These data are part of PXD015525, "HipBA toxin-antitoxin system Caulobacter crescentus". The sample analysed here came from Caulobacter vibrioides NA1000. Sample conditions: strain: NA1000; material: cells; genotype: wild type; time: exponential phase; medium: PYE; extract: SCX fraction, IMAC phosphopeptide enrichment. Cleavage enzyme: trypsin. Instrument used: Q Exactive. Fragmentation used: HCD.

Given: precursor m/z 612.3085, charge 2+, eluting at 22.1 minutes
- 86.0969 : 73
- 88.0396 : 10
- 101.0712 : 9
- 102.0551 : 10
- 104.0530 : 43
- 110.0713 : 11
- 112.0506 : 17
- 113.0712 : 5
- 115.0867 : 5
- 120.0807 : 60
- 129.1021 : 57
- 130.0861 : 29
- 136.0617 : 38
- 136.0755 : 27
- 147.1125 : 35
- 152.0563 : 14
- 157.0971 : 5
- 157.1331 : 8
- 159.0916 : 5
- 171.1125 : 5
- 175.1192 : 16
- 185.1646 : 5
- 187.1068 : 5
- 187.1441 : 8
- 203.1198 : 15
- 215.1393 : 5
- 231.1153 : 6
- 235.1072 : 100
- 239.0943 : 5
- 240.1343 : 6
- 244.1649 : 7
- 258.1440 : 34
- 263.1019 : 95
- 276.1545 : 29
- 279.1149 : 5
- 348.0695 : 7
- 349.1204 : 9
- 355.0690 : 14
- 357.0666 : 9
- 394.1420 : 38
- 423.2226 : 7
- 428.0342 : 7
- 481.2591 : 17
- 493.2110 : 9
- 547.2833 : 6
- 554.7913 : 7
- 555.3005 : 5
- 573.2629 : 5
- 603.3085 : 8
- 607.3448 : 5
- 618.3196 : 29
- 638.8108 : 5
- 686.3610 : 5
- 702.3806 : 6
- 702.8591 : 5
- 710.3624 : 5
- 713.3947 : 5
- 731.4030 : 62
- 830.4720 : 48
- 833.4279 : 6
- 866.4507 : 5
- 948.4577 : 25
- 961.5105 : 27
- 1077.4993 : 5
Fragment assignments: 147.11: y1+ +K, 276.15: y2+ +E, 547.28: y4+ +RD, 618.32: y5+ +A, 731.40: y6+ +L, 830.47: y7+ +V, 961.51: y8+ +M, 481.26: y8++, 554.79: y9++ +F, 263.10: b2+ +DF, 394.14: b3+ +M, 493.21: b4+ +V, 833.43: b7+ +LAR, 948.46: b8+ +D, 1077.50: b9+ +E, 129.10: y1-H2O+, 130.09: y1-NH3+, 258.14: y2-H2O+, 713.39: y6-H2O+, 88.04: a1+, 235.11: a2+, 203.12: internal MV-CO, 231.12: internal MV, 279.11: internal FM, 86.10: imm L/I, 102.06: imm E, 104.05: imm M, 120.08: imm F
Top hit: DFMVLARDEK, probability 0.99
Modifications: none
Monoisotopic mass: 1222.6016 Da
Error: +0.7 ppm
Matched intensity: 74%
Cleavages seen: 9 of 9
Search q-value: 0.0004
From protein: Acetylornithine aminotransferase 2 (argD2, Q9A652)
Taxon: Caulobacter vibrioides
Order taken from the database: none